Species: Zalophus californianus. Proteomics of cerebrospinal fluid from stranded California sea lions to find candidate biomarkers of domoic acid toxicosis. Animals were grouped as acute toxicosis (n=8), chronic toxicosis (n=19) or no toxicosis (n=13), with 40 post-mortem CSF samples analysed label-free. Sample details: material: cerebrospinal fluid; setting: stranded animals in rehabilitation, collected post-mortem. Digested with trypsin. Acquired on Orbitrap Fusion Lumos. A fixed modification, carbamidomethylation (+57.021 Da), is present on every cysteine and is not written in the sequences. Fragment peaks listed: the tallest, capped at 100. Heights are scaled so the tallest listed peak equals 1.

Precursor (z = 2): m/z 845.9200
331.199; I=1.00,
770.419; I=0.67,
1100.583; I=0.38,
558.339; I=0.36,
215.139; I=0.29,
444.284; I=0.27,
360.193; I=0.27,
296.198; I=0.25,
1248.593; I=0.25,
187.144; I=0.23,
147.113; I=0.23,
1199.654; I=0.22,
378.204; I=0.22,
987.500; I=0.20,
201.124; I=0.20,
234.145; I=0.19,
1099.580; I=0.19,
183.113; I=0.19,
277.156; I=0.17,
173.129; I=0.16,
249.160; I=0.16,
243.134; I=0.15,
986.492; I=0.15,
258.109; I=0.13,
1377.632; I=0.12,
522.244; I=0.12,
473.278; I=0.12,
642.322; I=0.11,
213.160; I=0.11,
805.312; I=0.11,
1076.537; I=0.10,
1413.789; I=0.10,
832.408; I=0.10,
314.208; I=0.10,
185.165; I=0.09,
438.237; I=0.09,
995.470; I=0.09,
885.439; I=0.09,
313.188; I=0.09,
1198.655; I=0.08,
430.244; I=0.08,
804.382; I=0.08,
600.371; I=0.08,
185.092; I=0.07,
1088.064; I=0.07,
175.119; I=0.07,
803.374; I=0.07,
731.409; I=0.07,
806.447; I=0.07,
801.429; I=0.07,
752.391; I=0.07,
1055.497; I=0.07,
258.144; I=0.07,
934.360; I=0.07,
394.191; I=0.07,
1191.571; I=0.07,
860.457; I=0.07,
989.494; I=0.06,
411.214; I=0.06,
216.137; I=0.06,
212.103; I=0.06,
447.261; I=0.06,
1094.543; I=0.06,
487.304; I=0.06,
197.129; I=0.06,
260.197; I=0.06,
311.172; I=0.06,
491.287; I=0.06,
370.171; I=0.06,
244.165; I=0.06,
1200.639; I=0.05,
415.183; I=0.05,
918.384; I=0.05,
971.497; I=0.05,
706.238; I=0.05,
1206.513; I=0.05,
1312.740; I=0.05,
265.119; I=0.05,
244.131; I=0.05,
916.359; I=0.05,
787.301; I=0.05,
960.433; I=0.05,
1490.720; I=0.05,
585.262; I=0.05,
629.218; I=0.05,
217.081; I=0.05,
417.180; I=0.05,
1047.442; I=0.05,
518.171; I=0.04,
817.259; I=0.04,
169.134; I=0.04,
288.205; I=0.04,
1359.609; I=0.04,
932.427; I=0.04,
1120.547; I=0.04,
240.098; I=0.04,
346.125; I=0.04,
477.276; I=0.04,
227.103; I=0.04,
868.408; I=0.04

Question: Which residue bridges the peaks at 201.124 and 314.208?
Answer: gap=113.084; residue=leucine or isoleucine (L/I); residue mass=113.084

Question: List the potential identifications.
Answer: VTLEGDSEEMGVIPSK [very strong]

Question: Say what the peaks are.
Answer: 331.199 y3, 444.284 y4, 296.198 b3-H2O, 1248.593 y12, 147.113 y1, 201.124 b2, 234.145 y2, 183.113 b2-H2O, 173.129 a2, 1377.632 y13, 1076.537 y10, 314.208 b3, 313.188 y3-H2O, 600.371 y6, 731.409 y7, 1191.571 y11, 860.457 y8, 989.494 y9, 216.137 y2-H2O, 415.183 int. LEGD, 971.497 y9-H2O, 960.433 b9, 1490.720 y14, 417.180 int. EMGV, 1359.609 y13-H2O, 932.427 a9, 346.125 int. SEE
Probably co-isolated: LYTLVLTDPDAPSRK, charge 2, m/z 844.97; its peaks: 277.156 b2, 378.204 b3, 491.287 b4, 558.339 y5, 770.419 y7, 986.492 y9, 1099.580 y10